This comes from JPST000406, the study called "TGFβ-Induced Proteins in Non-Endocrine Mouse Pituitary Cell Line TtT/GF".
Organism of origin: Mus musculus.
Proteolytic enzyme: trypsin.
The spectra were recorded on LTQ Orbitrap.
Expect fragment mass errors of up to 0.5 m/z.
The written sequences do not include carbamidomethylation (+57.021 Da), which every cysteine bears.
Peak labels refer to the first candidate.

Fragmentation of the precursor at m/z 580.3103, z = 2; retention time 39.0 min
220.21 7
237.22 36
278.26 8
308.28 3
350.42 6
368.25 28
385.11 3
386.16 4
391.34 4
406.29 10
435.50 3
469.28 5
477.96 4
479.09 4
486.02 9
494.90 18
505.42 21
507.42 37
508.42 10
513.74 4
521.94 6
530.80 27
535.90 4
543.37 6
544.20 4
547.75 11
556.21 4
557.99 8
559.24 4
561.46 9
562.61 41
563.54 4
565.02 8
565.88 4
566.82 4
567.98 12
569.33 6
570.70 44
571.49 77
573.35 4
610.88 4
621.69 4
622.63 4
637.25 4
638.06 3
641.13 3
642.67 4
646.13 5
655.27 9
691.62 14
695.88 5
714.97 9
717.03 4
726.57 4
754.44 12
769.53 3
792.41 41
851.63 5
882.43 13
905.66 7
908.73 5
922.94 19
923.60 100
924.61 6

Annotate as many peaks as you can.
278.26 y2 +PR[Label:13C(6)]
406.29 y3 +Q
505.42 y4 +V
691.62 y5 +W
792.41 y6 +T
923.60 y7 +M
530.80 y8^2 +H
237.22 b2 +VH
368.25 b3 +M
469.28 b4 +T
655.27 b5 +W
754.44 b6 +V
882.43 b7 +Q
571.49 prec-H2O^2
924.61 y7 13C

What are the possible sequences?
VHMTWVQPR[Label:13C(6)]
P(correct): 99%

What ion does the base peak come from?
The ion y7 gives the peak at m/z 923.60; it corresponds to the last 7 residues (MTWVQPR), charge 1+.

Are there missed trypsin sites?
There are none.

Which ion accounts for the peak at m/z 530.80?
The ion observed at m/z 530.80 is y8^2. It represents the last 8 residues (HMTWVQPR), charge 2+.